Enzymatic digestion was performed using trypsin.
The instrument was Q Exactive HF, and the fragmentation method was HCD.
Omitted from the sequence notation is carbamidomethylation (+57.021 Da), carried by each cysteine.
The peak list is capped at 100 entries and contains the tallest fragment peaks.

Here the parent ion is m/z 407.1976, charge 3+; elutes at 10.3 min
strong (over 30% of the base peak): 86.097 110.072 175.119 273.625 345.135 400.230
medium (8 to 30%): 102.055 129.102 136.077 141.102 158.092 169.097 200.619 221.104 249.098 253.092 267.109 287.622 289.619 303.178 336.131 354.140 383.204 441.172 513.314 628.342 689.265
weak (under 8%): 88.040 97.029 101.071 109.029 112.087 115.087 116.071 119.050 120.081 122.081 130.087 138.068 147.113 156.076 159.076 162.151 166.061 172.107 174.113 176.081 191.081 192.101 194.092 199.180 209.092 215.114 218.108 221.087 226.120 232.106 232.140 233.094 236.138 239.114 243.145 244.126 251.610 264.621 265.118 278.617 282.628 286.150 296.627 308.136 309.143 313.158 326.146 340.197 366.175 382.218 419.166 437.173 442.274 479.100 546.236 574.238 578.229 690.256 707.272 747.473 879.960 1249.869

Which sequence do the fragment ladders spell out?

Taking the precursor at m/z 407.1976 with its charge of 3+, we get a neutral mass of 1218.571 Da.

The y series goes from the C-terminus, and its starting value is water plus a proton (19.018):
y1 175.119: +156.101 = R
y2 232.140: +57.021 = G
y3 303.178: +71.038 = A
y4 400.230: +97.052 = P
y5 513.314: +113.084 = L/I
y6 628.342: +115.028 = D
How far from the last y ion to MH+? 591.24 = an open gap

b ladder (N-terminus first), start = proton (1.007):
b2 267.109: +266.102 = a mass that would fit E + H
b3 354.140: +87.031 = S
b(n) 707.272: +353.132 = an open gap

Between the cleavages of b 354.140 and y 628.342, by the precursor mass: 238.10 = a mass that would fit H + T

Sequence with mass gaps: <gap 266.102>S<gap 238.10>DLPAGR. Each L may be isoleucine.

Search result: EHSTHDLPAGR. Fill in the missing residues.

266.102: EH, 266.102 by calculation
238.10: TH, 238.107 by calculation
The peptide's calculated mass is 1218.574 Da.

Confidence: very high
Marked peaks: 86.097 Imm-L/I | 88.040 Imm-D | 102.055 a(1)+ | 110.072 Imm-H | 112.087 Imm-R-NH3 | 141.102 int(PA-CO) | 158.092 y(1)-NH3+ | 169.097 int(PA) | 175.119 y(1)+ | 200.619 y(4)++ | 215.114 y(2)-NH3+ | 226.120 int(PAG) | 232.140 y(2)+ | 239.114 a(2)+ | 249.098 b(2)-H2O+ | 253.092 int(HD) | 267.109 b(2)+ | 286.150 y(3)-NH3+ | 287.622 b(5)-H2O++ | 296.627 b(5)++ | 303.178 y(3)+ | 326.146 a(3)+ | 336.131 b(3)-H2O+ | 345.135 b(6)-H2O++ | 354.140 b(3)+ | 366.175 int(HDL) | 382.218 y(4)-H2O+ | 383.204 y(7)++ | 400.230 y(4)+ | 441.172 int(STHD) | 513.314 y(5)+ | 574.238 b(5)-H2O+ | 628.342 y(6)+ | 689.265 b(6)-H2O+ | 707.272 b(6)+